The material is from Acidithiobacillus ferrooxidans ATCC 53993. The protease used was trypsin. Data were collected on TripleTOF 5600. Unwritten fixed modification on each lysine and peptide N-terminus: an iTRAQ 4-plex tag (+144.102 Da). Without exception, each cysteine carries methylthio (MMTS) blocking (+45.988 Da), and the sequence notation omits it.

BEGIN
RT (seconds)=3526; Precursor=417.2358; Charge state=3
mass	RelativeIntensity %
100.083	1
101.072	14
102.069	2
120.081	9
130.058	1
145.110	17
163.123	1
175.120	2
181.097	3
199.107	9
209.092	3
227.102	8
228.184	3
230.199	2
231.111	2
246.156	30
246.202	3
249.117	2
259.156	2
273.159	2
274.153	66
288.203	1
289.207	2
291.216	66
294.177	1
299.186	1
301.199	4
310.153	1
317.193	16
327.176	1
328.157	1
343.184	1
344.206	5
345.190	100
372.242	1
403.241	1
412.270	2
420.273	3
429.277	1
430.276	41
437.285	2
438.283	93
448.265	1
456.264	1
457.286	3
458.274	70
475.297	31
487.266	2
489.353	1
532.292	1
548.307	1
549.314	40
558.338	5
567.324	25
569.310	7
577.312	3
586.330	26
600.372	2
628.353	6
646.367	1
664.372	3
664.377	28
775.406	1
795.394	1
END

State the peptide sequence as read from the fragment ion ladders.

Precursor m/z = 417.2358, charge = 3+, neutral mass = 1248.686 Da.

y ladder from the C-terminus, baseline water + proton = 19.018:
y1 291.216: +272.198 = K(+144.10)
y2 438.283: +147.067 = F
y3 567.324: +129.041 = E
y4 664.377: +97.053 = P
Remainder from the last y ion to MH+: 585.32 = an unresolved gap

b ions, from the N-terminus, starting at a proton (1.007):
b1 274.153: +273.146 = E with the terminal +144.10
b2 345.190: +71.037 = A
b3 458.274: +113.084 = L/I
b4 586.330: +128.056 = Q

This spectrum was matched to EALQPEFK, which has a computed mass of 1248.696 Da. The masses do not tell L from I, so that choice is not read from the ladders.

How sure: confident, 99%
Fragment annotation: 291.216 -> y1 +K, 438.283 -> y2 +F, 567.324 -> y3 +E, 664.377 -> y4 +P, 274.153 -> b1 +E, 345.190 -> b2 +A, 458.274 -> b3 +L, 586.330 -> b4 +Q, 420.273 -> y2-18, 549.314 -> y3-18, 646.367 -> y4-18, 775.406 -> y5-17, 327.176 -> b2-18, 569.310 -> b4-17, 795.394 -> b6-17, 246.156 -> a1, 317.193 -> a2, 430.276 -> a3, 558.338 -> a4, 199.107 -> int. PE-28, 209.092 -> int. PE-18, 227.102 -> int. PE, 101.072 -> imm. Q, 120.081 -> imm. F, 145.110 -> cleaved tag